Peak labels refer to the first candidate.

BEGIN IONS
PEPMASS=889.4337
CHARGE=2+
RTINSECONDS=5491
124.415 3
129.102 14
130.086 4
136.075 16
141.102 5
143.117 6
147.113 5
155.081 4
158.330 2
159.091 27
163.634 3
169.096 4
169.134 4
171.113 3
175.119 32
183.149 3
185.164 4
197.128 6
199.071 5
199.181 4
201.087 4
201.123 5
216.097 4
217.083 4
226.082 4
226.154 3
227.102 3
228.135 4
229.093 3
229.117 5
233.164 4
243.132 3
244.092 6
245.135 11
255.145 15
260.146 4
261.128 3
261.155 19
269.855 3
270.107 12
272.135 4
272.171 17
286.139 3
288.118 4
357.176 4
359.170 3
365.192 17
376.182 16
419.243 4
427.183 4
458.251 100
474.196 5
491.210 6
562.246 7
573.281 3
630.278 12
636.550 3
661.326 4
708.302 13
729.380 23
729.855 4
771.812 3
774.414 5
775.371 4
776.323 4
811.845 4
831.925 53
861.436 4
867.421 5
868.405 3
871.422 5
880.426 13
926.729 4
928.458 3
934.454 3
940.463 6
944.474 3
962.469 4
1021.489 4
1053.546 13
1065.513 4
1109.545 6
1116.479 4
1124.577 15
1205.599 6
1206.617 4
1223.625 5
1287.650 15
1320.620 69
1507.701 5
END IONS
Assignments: 175.119 -> y1 +R; 272.171 -> y2 +P; 458.251 -> y3 +W; 573.281 -> y4 +D; 729.380 -> y5 +R; 831.925 -> y13 2+; 217.083 -> b2 +DT; 288.118 -> b3 +A; 474.196 -> b4 +W; 708.302 -> b6 +YA; 934.454 -> b8 +II; 1205.599 -> b10 +DR; 1320.620 -> b11 +D; 255.145 -> y2-NH3; 940.463 -> y7-NH3; 1053.546 -> y8-NH3; 1124.577 -> y9-NH3; 1287.650 -> y10-NH3; 199.071 -> b2-H2O; 270.107 -> b3-H2O; 880.426 -> parent-H2O 2+; 201.123 -> internal ID-CO; 229.117 -> internal ID; 272.135 -> internal DR; 359.170 -> internal TAW; 136.075 -> imm(Y); 159.091 -> imm(W)
Possible identities:
1) DTAWYAIIDRDWPR [99%]
Theoretical neutral mass: 1776.8584 Da; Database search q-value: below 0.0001; Protein's organism: Paracoccus denitrificans; Observed mass: 1776.853 Da

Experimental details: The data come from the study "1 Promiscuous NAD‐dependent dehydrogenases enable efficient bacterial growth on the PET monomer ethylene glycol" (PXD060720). Origin (species): Paracoccus denitrificans SD1. Sample details: material: cells. Protease used: trypsin. Fragment spectra were generated by HCD and measured on Orbitrap Exploris 480.